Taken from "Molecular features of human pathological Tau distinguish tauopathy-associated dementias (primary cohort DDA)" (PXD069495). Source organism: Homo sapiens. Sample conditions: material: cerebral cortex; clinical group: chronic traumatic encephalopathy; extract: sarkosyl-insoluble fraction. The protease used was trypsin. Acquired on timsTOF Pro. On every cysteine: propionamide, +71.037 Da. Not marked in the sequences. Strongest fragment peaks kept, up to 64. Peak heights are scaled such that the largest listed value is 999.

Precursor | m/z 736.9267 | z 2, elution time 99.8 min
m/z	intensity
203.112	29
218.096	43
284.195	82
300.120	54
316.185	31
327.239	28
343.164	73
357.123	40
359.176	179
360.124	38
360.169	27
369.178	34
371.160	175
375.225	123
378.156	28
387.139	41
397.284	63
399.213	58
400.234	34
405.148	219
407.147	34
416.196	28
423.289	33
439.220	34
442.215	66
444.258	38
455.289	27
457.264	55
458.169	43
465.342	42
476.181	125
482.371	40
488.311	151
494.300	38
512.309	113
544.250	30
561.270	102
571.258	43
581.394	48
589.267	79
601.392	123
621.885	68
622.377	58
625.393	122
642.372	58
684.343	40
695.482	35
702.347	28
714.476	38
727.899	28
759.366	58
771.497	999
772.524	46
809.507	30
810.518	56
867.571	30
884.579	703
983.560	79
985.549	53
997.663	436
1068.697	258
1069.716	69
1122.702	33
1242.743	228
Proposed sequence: TECALLGLLLDLK - 99%
Chemical formula: C66H117N15O20S
Monoisotopic mass: 1471.8320 Da
Precursor mass error: +4.6 ppm
Intensity explained: 69%
Cleavages seen: 9 of 12
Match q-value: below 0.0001
Protein match: Plasma membrane calcium-transporting ATPase 1 (ATP2B1, P20020)
Location: 545-557
Observed mass: 1471.839 Da
Stretches of unproven order: T1-E2, D11-K13
Identified fragments: int. LLG (284.20), int. CAL (359.18), y3 (375.23), b3-H2O (387.14), int. LLGL (397.28), b3 (405.15), int. LLLD (455.29), b4-H2O (458.17), b4 (476.18), y4 (488.31), a5 (561.27), b5-H2O (571.26), b5 (589.27), y5 (601.39), y11++ (621.89), b6-H2O (684.34), b6 (702.35), y6 (714.48), b7 (759.37), y7 (771.50), y8-NH3 (867.57), y8 (884.58), b9 (985.55), y9 (997.66), y10 (1068.70), y11 (1242.74)